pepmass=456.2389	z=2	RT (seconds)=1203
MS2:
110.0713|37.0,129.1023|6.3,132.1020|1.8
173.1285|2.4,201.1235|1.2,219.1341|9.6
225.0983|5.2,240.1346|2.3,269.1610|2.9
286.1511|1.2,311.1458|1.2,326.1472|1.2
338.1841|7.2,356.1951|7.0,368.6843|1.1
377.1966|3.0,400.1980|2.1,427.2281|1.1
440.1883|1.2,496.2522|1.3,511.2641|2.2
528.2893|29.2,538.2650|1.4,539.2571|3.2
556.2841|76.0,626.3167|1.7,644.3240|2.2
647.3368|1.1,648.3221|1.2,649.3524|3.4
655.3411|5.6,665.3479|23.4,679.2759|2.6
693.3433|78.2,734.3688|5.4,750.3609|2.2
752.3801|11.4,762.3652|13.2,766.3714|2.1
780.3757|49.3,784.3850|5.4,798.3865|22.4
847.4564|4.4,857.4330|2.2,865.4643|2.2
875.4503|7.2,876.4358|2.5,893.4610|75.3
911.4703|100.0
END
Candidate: RENGVHSL
How sure: very high, 99%
Chemical formula: C37H62N14O13 | Calculated monoisotopic mass: 910.4621 Da | Backbone bonds with an ion: 5 of 7 | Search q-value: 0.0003 | Protein: Palladin (PALLD, Q8WX93) | Location: 1186-1193 | Species: Homo sapiens | Stretches of unproven order: R1-E2, G4-V5
Fragment assignments: 110.0713 is imm H, 132.1020 is y1, 201.1235 is y2-H2O, 219.1341 is y2, 225.0983 is int(HS), 286.1511 is b2, 338.1841 is y3-H2O, 356.1951 is y3, 400.1980 is b3, 440.1883 is b4-NH3, 528.2893 is a5, 539.2571 is b5-NH3, 556.2841 is b5, 665.3479 is a6, 693.3433 is b6, 752.3801 is a7, 762.3652 is b7-H2O, 780.3757 is b7, 911.4703 is prec

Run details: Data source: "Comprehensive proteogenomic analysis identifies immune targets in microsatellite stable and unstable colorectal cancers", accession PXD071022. Sample: Homo sapiens. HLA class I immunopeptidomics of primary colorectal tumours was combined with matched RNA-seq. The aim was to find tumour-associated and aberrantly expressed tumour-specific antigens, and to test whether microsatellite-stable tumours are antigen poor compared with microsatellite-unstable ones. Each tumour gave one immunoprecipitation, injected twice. No enzymatic digestion preceded the measurement of these peptides. The mass spectrometer used for acquisition was Orbitrap Ascend.